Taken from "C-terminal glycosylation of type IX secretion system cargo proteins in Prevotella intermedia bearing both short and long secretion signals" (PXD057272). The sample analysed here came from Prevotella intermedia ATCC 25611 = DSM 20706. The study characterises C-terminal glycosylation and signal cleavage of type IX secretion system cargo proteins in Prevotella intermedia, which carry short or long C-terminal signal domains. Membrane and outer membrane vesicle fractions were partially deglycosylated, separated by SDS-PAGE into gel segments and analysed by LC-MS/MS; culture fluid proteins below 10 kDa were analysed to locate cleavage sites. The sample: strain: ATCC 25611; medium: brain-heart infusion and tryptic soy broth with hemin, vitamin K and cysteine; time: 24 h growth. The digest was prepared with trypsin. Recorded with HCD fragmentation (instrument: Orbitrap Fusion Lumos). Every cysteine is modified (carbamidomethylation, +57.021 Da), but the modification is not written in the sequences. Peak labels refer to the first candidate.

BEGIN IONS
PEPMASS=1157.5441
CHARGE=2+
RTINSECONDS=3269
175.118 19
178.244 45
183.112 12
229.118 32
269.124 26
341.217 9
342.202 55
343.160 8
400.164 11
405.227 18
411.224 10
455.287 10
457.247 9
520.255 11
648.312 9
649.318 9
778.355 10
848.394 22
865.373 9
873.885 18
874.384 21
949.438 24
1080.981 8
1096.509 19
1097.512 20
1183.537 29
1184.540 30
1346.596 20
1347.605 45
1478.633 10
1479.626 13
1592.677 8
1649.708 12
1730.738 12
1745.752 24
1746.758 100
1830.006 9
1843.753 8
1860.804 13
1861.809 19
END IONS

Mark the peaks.
175.118 (y1 +R) | 405.227 (y3 +MV) | 520.255 (y4 +D) | 648.312 (y5 +Q) | 848.394 (y7 +AE) | 949.438 (y8 +T) | 1096.509 (y9 +F) | 1183.537 (y10 +S) | 1346.596 (y11 +Y) | 1745.752 (y15) | 229.118 (b2 +ID) | 342.202 (b3 +L) | 455.287 (b4 +L) | 269.124 (internal NPG) | 341.217 (internal LLN) | 400.164 (internal PGNM) | 1097.512 (y9+i) | 1184.540 (y10+i)

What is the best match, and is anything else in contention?
IDLLNPGNMYSFTAEQDMVR
Certainty: 99%
Not ruled out: -